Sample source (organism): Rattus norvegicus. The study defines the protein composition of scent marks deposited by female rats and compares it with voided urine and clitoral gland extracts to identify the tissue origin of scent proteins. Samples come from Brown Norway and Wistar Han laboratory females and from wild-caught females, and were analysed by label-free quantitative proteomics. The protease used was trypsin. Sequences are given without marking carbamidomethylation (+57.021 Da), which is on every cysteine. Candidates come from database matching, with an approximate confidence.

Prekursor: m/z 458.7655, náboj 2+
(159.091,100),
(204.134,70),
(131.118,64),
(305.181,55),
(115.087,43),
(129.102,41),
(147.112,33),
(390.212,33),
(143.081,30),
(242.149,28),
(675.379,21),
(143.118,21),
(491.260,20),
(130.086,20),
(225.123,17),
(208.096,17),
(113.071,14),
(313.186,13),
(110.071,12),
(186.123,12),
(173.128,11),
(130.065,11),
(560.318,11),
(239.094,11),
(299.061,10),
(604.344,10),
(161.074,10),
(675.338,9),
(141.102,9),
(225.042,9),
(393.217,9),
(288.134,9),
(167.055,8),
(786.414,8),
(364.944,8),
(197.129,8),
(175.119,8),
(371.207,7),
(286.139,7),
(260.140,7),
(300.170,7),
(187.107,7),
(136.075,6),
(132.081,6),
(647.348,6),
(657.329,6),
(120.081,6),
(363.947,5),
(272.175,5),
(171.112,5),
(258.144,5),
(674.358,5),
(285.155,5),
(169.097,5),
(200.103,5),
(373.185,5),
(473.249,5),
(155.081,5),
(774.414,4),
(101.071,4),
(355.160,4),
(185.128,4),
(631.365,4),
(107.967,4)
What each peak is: y1 +K at 147.112, y2 +G at 204.134, y3 +T at 305.181, y4 +W at 491.260, y5 +L at 604.344, y6 +A at 675.379, b2 +LQ at 242.149, b3 +A at 313.186, y1-H2O at 129.102, y1-NH3 at 130.086, y2-H2O at 186.123, y2-NH3 at 187.107, y4-H2O at 473.249, y7-NH3 at 786.414, y7-H2O^2 at 393.217, b2-NH3 at 225.123, internal AL at 185.128, internal QA at 200.103, internal WT-CO at 260.140, internal LW-CO at 272.175, internal WT at 288.134, internal LW at 300.170, internal ALW at 371.207, immonium Q at 101.071, immonium W at 159.091
What it could be:
#1 LQALWTGK, confident
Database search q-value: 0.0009
Protein: Alpha-1-B glycoprotein like 1 (A1bgl1, F1LYQ4)
Residues whose order the peaks leave open: L1-Q2